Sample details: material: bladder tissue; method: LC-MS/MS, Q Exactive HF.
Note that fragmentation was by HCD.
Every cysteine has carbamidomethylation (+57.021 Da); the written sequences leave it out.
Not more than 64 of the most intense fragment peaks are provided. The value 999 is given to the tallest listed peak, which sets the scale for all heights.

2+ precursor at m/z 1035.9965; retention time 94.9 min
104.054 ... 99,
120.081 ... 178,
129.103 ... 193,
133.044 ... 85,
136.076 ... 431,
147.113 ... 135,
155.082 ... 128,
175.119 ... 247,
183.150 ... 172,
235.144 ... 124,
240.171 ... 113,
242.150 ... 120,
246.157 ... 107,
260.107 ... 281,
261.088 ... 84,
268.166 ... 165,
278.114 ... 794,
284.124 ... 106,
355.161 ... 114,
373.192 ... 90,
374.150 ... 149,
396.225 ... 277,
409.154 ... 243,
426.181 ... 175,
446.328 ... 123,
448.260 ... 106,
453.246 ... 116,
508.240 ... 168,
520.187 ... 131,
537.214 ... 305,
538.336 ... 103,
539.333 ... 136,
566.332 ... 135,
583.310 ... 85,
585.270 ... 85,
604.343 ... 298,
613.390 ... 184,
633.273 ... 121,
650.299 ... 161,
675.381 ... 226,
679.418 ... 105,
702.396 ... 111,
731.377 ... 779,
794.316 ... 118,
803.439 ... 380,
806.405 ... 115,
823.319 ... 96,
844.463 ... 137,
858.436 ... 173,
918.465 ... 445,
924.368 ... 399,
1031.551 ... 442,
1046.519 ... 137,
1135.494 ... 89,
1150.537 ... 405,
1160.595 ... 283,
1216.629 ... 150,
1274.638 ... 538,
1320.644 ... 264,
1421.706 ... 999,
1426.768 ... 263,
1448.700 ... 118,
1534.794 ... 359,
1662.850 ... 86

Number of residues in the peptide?
The peptide has 18 residues.

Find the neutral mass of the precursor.
2069.978 Da [(m/z − 1.00728) × 2].

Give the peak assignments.
175.119: y1
246.157: y2
604.343: y6
675.381: y7
803.439: y8
918.465: y9
1031.551: y10
1160.595: y11
1274.638: y12
1421.706: y13
1534.794: y14
1662.850: y15
278.114: b2
409.154: b3
537.214: b4
650.299: b5
260.107: b2-H2O
261.088: b2-NH3
520.187: b4-NH3
633.273: b5-NH3
242.150: int QI
373.192: int MQI
374.150: int NMQ
104.054: M immonium
120.081: F immonium
136.076: Y immonium

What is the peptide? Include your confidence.
  YNMQIFNELDQAGSTLAR (confidence 99%)

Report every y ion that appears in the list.
y1, y2, y6, y7, y8, y9, y10, y11, y12, y13, y14 and y15.

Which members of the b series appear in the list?
b2, b3, b4 and b5.

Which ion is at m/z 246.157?
Peak m/z 246.157 -> y2: the last 2 residues (AR), charge 1+.

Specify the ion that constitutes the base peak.
m/z 1421.706 = y13; the last 13 residues (FNELDQAGSTLAR), charge 1+.